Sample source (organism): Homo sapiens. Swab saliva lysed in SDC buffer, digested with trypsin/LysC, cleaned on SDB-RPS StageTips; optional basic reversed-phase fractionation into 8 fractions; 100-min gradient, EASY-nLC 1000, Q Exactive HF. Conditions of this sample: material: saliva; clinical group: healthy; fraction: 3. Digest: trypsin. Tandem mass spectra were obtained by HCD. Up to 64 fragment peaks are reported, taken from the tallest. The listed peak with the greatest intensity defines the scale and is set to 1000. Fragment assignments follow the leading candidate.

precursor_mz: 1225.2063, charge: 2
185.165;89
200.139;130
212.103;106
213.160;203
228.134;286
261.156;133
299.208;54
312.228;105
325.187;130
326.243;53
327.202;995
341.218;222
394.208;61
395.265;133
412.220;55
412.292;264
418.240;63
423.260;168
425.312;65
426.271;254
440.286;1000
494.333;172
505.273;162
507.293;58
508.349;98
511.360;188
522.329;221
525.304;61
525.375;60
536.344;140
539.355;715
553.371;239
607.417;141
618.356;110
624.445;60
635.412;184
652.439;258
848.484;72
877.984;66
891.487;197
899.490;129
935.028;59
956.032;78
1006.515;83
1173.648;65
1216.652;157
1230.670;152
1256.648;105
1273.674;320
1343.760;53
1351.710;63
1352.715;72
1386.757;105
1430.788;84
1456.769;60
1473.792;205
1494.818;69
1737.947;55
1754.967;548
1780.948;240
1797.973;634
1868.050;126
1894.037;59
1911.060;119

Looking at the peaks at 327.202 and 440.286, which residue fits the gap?
Gap: 113.084 | Match: leucine or isoleucine (L/I) | Residue mass: 113.084

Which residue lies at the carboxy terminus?
Lysine [K].

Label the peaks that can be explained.
a2+ = 185.17, internal-LN-CO = 200.14, internal-PN = 212.10, b2+ = 213.16, internal-LN = 228.13, a3+ = 299.21, internal-LPN = 325.19, internal-LVL = 326.24, b3+ = 327.20, internal-LNL = 341.22, internal-PNLS = 412.22, a4+ = 412.29, y3+ = 418.24, b4-NH3+ = 423.26, b4+ = 440.29, y4+ = 505.27, a5+ = 511.36, b5-NH3+ = 522.33, internal-PNLSL = 525.30, b5+ = 539.36, y5+ = 618.36, a6+ = 624.45, b6-NH3+ = 635.41, b6+ = 652.44, y8+ = 891.49, y17++ = 899.49, y18++ = 956.03, y9+ = 1006.52, y11+ = 1216.65, y12-NH3+ = 1256.65, y12+ = 1273.67, y13+ = 1386.76, y14-NH3+ = 1456.77, y14+ = 1473.79, y17-NH3+ = 1780.95, y17+ = 1797.97, y18-NH3+ = 1894.04, y18+ = 1911.06

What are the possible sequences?
1. VLNLVLPNLSLGPIDSSVLSRN[Deamidated]K	very strong

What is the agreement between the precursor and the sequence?
Theory gives m/z 1225.2049; the error is then +1.2 ppm.